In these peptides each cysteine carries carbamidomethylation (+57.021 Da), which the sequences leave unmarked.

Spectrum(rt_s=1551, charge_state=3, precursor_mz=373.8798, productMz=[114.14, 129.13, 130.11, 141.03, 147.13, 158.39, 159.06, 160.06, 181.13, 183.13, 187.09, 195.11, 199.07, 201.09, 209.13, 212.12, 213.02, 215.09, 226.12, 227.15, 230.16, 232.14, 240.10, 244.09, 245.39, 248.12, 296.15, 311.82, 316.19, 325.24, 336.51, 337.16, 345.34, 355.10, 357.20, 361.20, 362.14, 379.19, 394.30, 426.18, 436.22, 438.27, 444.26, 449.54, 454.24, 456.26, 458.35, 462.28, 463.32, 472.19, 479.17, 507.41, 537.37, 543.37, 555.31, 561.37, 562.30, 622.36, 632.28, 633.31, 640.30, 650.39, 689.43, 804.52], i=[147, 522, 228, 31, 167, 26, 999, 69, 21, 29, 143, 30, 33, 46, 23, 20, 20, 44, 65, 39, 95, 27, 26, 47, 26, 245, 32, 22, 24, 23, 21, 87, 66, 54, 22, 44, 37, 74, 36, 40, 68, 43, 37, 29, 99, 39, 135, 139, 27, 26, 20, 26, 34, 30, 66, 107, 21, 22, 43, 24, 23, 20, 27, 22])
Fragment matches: y1-H2O+ = 129.13, y1+ = 147.13, a2+ = 159.06, b2+ = 187.09, y2-H2O+ = 230.16, y2+ = 248.12, b3+ = 316.19, y3+ = 361.20, y4-H2O+ = 444.26, y8-H2O++ = 458.35, y4+ = 462.28, y4+ 13C = 463.32, y5+ = 561.37, y5+ 13C = 562.30, b6-H2O+ = 640.30, y6+ = 689.43, y7+ = 804.52
Interpretation: SVEDKVTLTK [0.99]
Elemental formula: C48H86N12O18 | Precursor mass error: -0.7 ppm | Explained intensity: 57% | Bonds covered: 8 of 9 | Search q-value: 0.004 | Measured neutral mass: 1118.618 Da | Residues the ladder does not order: S1-V2

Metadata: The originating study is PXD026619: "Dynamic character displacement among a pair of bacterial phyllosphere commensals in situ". Species in the dataset: Rhizobium sp. Leaf68 and Sphingomonas sp. Leaf257. Digested with trypsin. Note that the data were acquired on Orbitrap Fusion with HCD fragmentation. Fragment m/z values are accurate only to about 0.5.